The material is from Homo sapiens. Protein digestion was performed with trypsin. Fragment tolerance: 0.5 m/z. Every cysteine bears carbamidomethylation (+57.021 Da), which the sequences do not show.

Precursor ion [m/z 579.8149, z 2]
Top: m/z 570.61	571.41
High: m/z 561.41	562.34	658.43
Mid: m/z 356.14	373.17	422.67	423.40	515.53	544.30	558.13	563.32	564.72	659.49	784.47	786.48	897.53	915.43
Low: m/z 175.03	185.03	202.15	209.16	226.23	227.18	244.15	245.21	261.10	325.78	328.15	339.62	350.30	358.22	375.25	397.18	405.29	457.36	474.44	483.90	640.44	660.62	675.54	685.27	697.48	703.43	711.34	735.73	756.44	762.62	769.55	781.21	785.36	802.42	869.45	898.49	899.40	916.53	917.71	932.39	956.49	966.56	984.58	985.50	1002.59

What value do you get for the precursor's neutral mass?
That works out to 1157.615 Da: (m/z − 1.00728) × 2.

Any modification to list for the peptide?
No, there is none to report.

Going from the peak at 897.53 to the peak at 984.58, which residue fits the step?
The step is 87.05; serine (S) has residue mass 87.03 and matches it.

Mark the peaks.
  175.03 y1
  375.25 y3
  474.44 y4
  561.41 y5
  658.43 y6
  786.48 y7
  915.43 y8
  373.17 b3
  685.27 b6
  784.47 b7
  897.53 b8
  984.58 b9
  358.22 y3-NH3
  457.36 y4-NH3
  544.30 y5-NH3
  640.44 y6-H2O
  769.55 y7-NH3
  226.23 b2-H2O
  227.18 b2-NH3
  356.14 b3-NH3
  966.56 b9-H2O
  756.44 a7
  570.61 parent-H2O++
  659.49 y6 13C
  785.36 b7 13C
  916.53 y8 13C
  985.50 b9 13C

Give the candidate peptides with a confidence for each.
SREQPSVLSR
Confidence: 99%

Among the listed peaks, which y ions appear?
y1, y3, y4, y5, y6, y7 and y8.

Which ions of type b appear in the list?
b3, b6, b7, b8 and b9.

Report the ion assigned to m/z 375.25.
The annotation at m/z 375.25 is y3, which stands for the last 3 residues (LSR), charge 1+.

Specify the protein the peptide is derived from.
Leucine zipper protein 1 (LUZP1, Q86V48), residues 467 to 476.